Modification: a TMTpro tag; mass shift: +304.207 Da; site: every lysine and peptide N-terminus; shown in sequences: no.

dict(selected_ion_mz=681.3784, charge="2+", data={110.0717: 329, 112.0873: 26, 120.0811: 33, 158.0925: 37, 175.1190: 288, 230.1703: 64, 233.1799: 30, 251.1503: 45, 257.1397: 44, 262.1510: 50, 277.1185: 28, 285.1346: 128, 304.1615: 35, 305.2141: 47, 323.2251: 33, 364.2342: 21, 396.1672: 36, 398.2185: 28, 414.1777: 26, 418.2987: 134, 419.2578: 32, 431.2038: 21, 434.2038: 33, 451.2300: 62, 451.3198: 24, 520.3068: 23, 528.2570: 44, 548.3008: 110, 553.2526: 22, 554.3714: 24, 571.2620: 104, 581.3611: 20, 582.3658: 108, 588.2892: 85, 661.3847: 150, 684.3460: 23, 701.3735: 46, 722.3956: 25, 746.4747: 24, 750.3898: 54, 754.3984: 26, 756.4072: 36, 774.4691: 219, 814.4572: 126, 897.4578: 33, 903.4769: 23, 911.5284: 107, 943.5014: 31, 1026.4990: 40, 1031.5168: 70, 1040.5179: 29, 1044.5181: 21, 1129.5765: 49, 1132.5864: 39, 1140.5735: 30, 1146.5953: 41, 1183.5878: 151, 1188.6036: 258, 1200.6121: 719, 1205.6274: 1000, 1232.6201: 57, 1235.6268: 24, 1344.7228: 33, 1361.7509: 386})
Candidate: NELLHFER
Confidence in the match: 0.99
Alternatives: none
Mods: only the fixed ones
Elemental formula: C55[13C]7H97N15[15N]2O17
Intensity explained: 41%
Bonds covered: 7 of 7
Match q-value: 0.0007
Protein match: Basement membrane-specific heparan sulfate proteoglycan core protein (HSPG2, P98160)
Residues: 3347-3354
Protein's organism: Homo sapiens
Observed mass: 1360.742 Da
Matched peaks:
| m/z | ion |
|---|---|
| 110.07 | immonium H |
| 112.09 | immonium R-NH3 |
| 120.08 | immonium F |
| 158.09 | y1-NH3 |
| 175.12 | y1 |
| 304.16 | y2 |
| 305.21 | cleaved tag |
| 364.23 | internal LLH |
| 396.17 | internal HFE-H2O |
| 398.22 | internal LHF |
| 414.18 | internal HFE |
| 419.26 | b1 |
| 434.20 | y3-NH3 |
| 451.23 | y3 |
| 520.31 | a2 |
| 548.30 | b2 |
| 571.26 | y4-NH3 |
| 588.29 | y4 |
| 661.38 | b3 |
| 684.35 | y5-NH3 |
| 701.37 | y5 |
| 746.47 | a4 |
| 774.47 | b4 |
| 814.46 | y6 |
| 911.53 | b5 |
| 943.50 | y7 |
| 1361.75 | precursor |

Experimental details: This one is from Homo sapiens. Protease used: trypsin. MS instrument: Q Exactive HF-X. These are deconvoluted peaks, so an ion of higher charge, the precursor included, can appear at its 1+ m/z.